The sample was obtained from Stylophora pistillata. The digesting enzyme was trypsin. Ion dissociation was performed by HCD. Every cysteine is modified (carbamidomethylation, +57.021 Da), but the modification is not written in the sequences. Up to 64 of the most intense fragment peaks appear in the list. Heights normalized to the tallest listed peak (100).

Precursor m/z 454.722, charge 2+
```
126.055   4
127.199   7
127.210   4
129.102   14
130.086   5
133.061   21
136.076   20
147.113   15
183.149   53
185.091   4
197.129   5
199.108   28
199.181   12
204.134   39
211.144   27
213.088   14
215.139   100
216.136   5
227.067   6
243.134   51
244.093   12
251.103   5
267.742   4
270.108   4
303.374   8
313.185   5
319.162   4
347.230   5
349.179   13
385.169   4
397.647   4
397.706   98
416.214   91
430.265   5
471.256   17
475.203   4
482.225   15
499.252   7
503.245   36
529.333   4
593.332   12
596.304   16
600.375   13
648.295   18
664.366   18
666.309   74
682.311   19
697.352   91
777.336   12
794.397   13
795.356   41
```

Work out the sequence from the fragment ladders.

The neutral mass is 907.429 Da for the 2+ precursor at m/z 454.722.

y ladder, read from the C-terminal end, beginning with water plus a proton (19.018):
y1 147.113: +128.095 = K
y2 204.134: +57.021 = G
y3 319.162: +115.028 = D
y4 416.214: +97.052 = P
y5 503.245: +87.031 = S
y6 666.309: +163.064 = Y
y7 795.356: +129.047 = E
Delta mass, final y ion to intact peptide (MH+): 113.08 = L/I

LEYSPDGK matches; calculated mass 907.429 Da. The ladders do not distinguish L from I.

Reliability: secure
Fragment annotation: 215.139 a2; 416.214 y4; 666.309 y6; 243.134 b2; 795.356 y7; 204.134 y2; 503.245 y5; 136.076 immonium Y; 648.295 y6-H2O; 147.113 y1; 213.088 internal PD; 129.102 y1-H2O; 777.336 y7-H2O; 130.086 y1-NH3; 251.103 internal YS; 319.162 y3; 270.108 internal PDG; 185.091 internal SP